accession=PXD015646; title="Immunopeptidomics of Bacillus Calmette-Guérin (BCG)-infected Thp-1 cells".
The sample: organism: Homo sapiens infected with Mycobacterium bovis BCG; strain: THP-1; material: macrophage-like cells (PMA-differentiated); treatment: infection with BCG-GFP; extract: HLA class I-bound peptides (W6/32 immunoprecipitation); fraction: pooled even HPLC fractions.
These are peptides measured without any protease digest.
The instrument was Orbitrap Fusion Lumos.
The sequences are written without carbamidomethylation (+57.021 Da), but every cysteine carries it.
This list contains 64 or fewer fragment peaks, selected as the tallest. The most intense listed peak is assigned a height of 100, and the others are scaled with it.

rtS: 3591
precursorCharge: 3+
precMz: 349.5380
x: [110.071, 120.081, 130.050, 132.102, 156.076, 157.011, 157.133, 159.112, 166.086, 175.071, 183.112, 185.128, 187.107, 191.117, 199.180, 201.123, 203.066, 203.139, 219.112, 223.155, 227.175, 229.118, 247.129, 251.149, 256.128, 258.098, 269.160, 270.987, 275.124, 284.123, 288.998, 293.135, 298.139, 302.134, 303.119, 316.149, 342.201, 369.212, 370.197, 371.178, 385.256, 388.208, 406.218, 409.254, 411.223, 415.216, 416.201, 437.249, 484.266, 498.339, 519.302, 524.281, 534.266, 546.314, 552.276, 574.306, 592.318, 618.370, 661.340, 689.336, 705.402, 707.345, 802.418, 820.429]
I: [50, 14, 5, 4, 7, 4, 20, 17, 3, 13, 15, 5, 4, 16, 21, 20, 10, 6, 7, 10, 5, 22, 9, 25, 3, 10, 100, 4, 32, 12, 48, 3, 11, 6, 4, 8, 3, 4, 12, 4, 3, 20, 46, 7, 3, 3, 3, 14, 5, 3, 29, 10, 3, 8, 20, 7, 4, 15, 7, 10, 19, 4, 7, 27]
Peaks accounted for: 132.10 (y(1)); 269.16 (y(2)); 406.22 (y(3)); 519.30 (y(4)); 618.37 (y(5)); 705.40 (y(6)); 820.43 (y(7)); 227.18 (b(2)); 342.20 (b(3)); 251.15 (y(2)-H2O); 388.21 (y(3)-H2O); 802.42 (y(7)-H2O); 411.22 (b(4)-H2O); 199.18 (a(2)); 284.12 (internal-DSV-H2O); 298.14 (internal-LDS-H2O); 302.13 (internal-DSV); 316.15 (internal-LDS); 415.22 (internal-LDSV); 437.25 (internal-SVLH); 110.07 (imm H)
Call: ILDSVLHHL
Match probability: 99%
Matched intensity: 50%
Bonds covered: 7 of 8
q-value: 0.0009
Precursor neutral mass: 1045.592 Da
Stretches of unproven order: none